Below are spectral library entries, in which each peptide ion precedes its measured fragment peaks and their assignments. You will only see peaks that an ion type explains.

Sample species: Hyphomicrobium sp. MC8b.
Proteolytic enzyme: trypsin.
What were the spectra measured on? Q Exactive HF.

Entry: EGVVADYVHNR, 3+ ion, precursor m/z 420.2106
102.055 10 a1
110.071 26 imm(H)
112.087 4 imm(R-17)
129.102 14 int. GV-28
136.076 100 imm(Y)
143.118 18 int. VA-28
157.097 3 int. GV
158.093 2 y1-17
159.076 12 a2
169.061 18 b2-18
171.112 12 int. VA
175.119 26 y1
187.071 20 b2
213.614 22 y3^2
237.134 3 int. VH
251.102 24 int. DY-28
263.148 12 y4^2
268.126 3 b3-18
272.135 11 y2-17
279.098 8 int. DY
286.140 11 b3
289.162 27 y2
344.679 10 y5^2
350.133 10 int. ADY
400.197 2 int. YVH
402.192 7 y6^2
409.194 14 y3-17
426.220 75 y3
437.710 10 y7^2
508.262 3 y4-17
525.289 49 y4
688.352 32 y5
786.347 2 y6-17
803.384 21 y6
874.422 13 y7
Confidence: secure

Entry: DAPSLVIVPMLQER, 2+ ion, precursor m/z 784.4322
141.102 6 int. AP-28
157.097 5 int. PS-28
158.093 8 y1-17
159.077 5 a2
167.081 40 int. PS-18
169.098 10 int. AP
169.133 9 int. VP-28
173.128 17 int. SL-28
175.119 41 y1
185.093 24 int. PS
197.128 16 int. VP
201.124 8 int. SL
213.160 13 int. LV
242.151 10 int. LQ
280.165 30 int. PSL-18
284.124 12 b3
298.177 26 int. PSL
353.145 18 b4-18
397.246 20 int. PSLV
510.331 7 int. PSLVI
583.310 10 b6
756.369 14 y6-17
773.398 94 y6
872.467 52 y7
985.552 100 y8
1084.618 58 y9
1197.696 12 y10
1284.731 11 y11
Confidence: secure

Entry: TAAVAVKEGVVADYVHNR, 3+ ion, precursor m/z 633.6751
136.075 29 imm(Y)
143.117 33 int. AV-28
145.084 5 y2^2
145.097 91 a2
171.113 31 int. AV
173.092 100 b2
175.118 65 y1
213.613 11 y3^2
226.118 6 b3-18
242.149 31 int. AAV
244.128 61 b3
263.146 5 y4^2
272.135 16 y2-17
286.138 12 int. EGV
289.162 19 y2
315.164 6 int. KEG
315.201 9 a4
341.217 5 int. AVAV
343.198 13 b4
396.224 6 b5-18
409.194 10 y3-17
414.231 27 b5
426.218 41 y3
495.287 5 b6-18
513.303 23 b6
525.288 32 y4
688.350 75 y5
693.854 10 y12^2
803.378 41 y6
827.465 11 b9
874.413 74 y7
926.537 6 b10
973.481 52 y8
1072.543 5 y9
1129.578 47 y10
1240.599 6 y11-18
1258.620 45 y11
1386.695 10 y12
Confidence: secure

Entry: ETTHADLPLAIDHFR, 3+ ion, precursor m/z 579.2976
175.119 28 y1
183.149 12 int. LP-28
209.103 4 int. HA
211.144 7 int. LP
213.084 4 b2-18
230.127 18 y3^2
239.114 6 int. TH
253.093 13 int. DH
285.135 4 int. HF
322.187 12 y2
324.129 11 int. HAD
425.181 4 int. THAD
433.207 6 b8^2
437.212 6 int. HADL
442.221 6 y3-17
451.192 12 b4-18
459.246 100 y3
522.231 4 b5-18
540.243 6 b5
574.275 43 y4
637.258 44 b6-18
655.267 40 b6
670.337 4 y5-17
687.358 43 y5
740.360 17 a7
750.344 32 b7-18
758.395 67 y6
768.350 72 b7
871.485 22 y7
968.532 6 y8
1267.675 4 y11
Confidence: secure

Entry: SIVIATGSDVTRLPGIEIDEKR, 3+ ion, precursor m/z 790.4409
173.128 97 a2
175.119 42 y1
185.165 23 int. IV-28
201.123 100 b2
213.160 16 int. IV
300.192 57 b3
303.214 37 y2
413.275 9 b4
432.256 36 y3
660.365 10 y5
763.441 22 y13^2
864.461 8 y15^2
892.966 92 y16^2
943.504 63 b10
970.011 14 y18-18^2
979.022 89 y18^2
1027.057 9 y19-17^2
1035.562 45 y19^2
1039.551 4 y9-17
1056.572 30 y9
1085.103 28 y20^2
1169.643 4 y10
Confidence: secure

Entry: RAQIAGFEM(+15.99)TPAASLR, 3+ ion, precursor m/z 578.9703
120.081 41 imm(F)
141.102 5 int. PA-28
158.092 4 y1-17
169.097 5 int. PA
173.128 3 int. SL-28
175.120 20 y1
177.102 3 int. GF-28
201.123 4 int. SL
205.098 3 int. GF
240.134 5 int. PAA
307.685 16 y6^2
356.204 11 b3
375.235 3 y3
441.295 3 a4
446.270 16 y4
469.289 3 b4
517.307 32 y5
597.335 5 b6
614.360 100 y6
715.401 15 y7
1020.491 12 b9
Confidence: secure